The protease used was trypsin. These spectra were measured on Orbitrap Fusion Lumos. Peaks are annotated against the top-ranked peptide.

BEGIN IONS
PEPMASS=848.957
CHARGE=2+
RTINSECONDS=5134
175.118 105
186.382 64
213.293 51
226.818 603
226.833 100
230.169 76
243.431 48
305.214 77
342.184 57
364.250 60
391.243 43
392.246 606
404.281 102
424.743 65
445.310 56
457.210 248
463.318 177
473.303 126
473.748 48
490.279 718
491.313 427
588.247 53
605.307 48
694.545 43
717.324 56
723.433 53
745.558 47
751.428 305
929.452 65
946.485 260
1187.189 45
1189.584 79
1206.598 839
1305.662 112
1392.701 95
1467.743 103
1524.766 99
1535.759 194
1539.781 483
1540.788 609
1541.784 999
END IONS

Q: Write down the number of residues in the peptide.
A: Its length is 12 residues.

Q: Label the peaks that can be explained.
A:
175.118  y1
305.214  whole tag
342.184  int(PML)
364.250  a1
392.246  b1
457.210  int(PMLD)
463.318  a2
473.303  b2-H2O
473.748  y8(2+)
490.279  y4
491.313  b2
588.247  int(PMLDM)
605.307  y5
717.324  int(PYPMLD)
723.433  a4
751.428  b4
929.452  y8-NH3
946.485  y8
1206.598  y10
1305.662  y11

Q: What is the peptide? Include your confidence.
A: [+304.2071]-SVPYPMLDMIAR
Est. probability: 99%
Also possible: nothing close

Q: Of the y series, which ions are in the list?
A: y1, y4, y5, y8, y10 and y11.

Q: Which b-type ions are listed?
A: b1, b2 and b4.